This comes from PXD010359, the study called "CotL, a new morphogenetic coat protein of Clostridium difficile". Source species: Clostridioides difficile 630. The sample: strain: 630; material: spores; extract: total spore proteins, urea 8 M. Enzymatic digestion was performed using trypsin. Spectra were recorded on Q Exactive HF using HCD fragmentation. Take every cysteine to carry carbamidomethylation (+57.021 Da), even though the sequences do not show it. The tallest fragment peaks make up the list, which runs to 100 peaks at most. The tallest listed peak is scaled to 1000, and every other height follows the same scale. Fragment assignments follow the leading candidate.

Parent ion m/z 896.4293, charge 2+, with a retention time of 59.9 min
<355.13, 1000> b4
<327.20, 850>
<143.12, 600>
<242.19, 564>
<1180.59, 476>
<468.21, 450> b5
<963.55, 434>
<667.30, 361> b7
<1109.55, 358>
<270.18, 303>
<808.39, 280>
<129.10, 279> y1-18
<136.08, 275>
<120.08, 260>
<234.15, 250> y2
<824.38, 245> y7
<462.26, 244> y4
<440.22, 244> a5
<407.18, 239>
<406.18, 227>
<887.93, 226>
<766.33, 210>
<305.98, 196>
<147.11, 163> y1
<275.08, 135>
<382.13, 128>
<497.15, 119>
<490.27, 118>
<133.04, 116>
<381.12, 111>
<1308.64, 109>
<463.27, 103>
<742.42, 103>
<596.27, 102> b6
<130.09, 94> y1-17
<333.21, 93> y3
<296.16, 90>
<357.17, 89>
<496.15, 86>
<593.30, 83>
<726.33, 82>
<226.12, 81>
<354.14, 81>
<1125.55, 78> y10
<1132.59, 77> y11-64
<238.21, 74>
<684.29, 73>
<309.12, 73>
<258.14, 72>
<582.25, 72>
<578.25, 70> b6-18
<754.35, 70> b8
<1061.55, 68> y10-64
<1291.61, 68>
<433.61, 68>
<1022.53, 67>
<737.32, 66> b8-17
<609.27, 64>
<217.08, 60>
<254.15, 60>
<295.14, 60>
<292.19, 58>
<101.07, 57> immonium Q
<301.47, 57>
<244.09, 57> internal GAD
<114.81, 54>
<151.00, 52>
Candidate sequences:
- (pyro)-QGADLQASTISQM(ox)EVSK	99%
Modifications: cyclisation to pyroglutamate on the N-terminus and oxidation on M13
Precursor mass error: +4.7 ppm
Bonds covered: 10 of 16
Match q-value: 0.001
Protein: Aminotransferase (CD630_36640, Q181R8)
Residues: 263-279
Order not fixed by the main ion series: Q1-D4, T9-I10, S11-M13